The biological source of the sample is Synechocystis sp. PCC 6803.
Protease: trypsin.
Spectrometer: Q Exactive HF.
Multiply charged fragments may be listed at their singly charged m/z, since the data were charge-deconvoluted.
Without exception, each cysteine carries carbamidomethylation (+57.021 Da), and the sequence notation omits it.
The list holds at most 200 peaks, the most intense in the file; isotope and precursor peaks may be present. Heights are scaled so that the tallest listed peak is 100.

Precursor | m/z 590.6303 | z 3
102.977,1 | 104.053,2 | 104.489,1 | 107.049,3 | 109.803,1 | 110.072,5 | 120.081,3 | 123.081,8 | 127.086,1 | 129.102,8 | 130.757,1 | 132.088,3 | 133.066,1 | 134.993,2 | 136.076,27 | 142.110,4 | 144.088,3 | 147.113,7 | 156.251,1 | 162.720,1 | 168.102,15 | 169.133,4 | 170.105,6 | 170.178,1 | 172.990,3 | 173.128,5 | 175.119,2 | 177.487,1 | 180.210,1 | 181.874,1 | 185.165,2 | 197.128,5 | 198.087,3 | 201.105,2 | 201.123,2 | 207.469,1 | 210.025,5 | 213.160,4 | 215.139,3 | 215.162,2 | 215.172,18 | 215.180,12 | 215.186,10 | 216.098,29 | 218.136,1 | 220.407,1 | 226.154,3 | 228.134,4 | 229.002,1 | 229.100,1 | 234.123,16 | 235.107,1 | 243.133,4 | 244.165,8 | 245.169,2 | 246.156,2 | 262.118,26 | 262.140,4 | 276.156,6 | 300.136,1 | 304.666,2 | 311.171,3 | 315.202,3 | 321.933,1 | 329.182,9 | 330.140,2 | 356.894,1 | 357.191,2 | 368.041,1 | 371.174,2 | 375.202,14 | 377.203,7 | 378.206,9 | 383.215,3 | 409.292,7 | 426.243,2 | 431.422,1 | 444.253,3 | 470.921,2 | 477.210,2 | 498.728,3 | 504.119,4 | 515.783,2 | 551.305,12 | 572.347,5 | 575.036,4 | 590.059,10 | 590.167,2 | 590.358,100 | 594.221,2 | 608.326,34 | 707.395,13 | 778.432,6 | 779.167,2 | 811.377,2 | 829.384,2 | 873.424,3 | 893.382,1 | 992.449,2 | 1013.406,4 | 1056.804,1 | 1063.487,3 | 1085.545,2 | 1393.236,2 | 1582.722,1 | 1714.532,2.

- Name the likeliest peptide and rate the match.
  VPMAASQGSYAVGPAHAR
Match probability: 0.99

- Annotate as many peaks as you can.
  y6 at 608.326 | immonium Y at 136.076 | y7 at 707.395 | y5 at 551.305 | y5(2+) at 276.156 | y8 at 778.432 | immonium H at 110.072 | b2 at 197.128 | internal-AVG at 228.134 | a2 at 169.133 | b11 at 1063.487 | y3 at 383.215 | b9-H2O at 811.377 | y6(2+) at 304.666 | y2 at 246.156 | internal-PMAA at 371.174 | y1 at 175.119 | b10 at 992.449 | y11 at 1085.545 | b9 at 829.384 | immonium M at 104.053 | internal-PMA at 300.136